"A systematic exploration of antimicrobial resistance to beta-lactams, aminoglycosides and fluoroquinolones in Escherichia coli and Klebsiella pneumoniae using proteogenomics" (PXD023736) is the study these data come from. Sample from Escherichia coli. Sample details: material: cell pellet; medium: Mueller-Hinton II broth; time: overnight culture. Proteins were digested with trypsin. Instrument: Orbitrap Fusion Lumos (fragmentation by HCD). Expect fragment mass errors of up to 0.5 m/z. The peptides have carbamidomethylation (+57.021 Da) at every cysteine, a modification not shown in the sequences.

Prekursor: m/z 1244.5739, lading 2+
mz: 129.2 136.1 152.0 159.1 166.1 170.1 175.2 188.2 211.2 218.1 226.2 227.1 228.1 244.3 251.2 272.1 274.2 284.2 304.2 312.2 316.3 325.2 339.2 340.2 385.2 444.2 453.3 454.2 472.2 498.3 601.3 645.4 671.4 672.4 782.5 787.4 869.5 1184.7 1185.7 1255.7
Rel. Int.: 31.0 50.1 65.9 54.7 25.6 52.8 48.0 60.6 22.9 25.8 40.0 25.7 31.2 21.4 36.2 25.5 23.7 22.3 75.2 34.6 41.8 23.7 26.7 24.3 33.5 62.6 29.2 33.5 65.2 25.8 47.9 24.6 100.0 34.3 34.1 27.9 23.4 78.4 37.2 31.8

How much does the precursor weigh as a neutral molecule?
Applying (m/z − 1.00728) × 2 yields 2487.133 Da.

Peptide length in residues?
Length: 21 residues.

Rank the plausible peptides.
(-17.03)-QSSWEWNFGQAPAFSHLLDER
Conf.: 99%

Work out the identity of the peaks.
159.1 (W immonium), 175.2 (y1), 304.2 (y2), 454.2 (b4-H2O), 472.2 (b4), 601.3 (b5), 645.4 (y5), 782.5 (y6), 787.4 (b6), 869.5 (y7), 1184.7 (y10), 1185.7 (y10 isotope), 1255.7 (y11)

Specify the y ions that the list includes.
y1, y2, y5, y6, y7, y10 and y11.

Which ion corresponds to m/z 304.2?
For m/z 304.2, the assignment is y2: the last 2 residues (ER), charge 1+.